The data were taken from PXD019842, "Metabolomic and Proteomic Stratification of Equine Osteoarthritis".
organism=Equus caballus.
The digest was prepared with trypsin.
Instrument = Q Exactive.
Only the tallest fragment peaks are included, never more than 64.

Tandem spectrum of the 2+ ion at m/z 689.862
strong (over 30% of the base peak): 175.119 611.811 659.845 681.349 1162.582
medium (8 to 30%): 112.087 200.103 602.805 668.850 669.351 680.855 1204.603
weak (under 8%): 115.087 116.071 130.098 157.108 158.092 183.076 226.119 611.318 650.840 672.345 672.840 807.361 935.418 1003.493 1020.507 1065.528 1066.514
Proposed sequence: AQVSAQAEQLRR plus a sodium ion in place of a proton (+21.982 Da), site not determined (prob. 40%)
Precursor neutral mass: 1377.709 Da
Fragment annotation: R-17 immonium 112.09 | y1-18 157.11 | y1-17 158.09 | y1 175.12 | b2-17 183.08 | b2 200.10 | b11(2+) 602.81 | parent-18(2+) 680.86 | parent-17(2+) 681.35 | b8 807.36 | b9 935.42 | b11 1204.60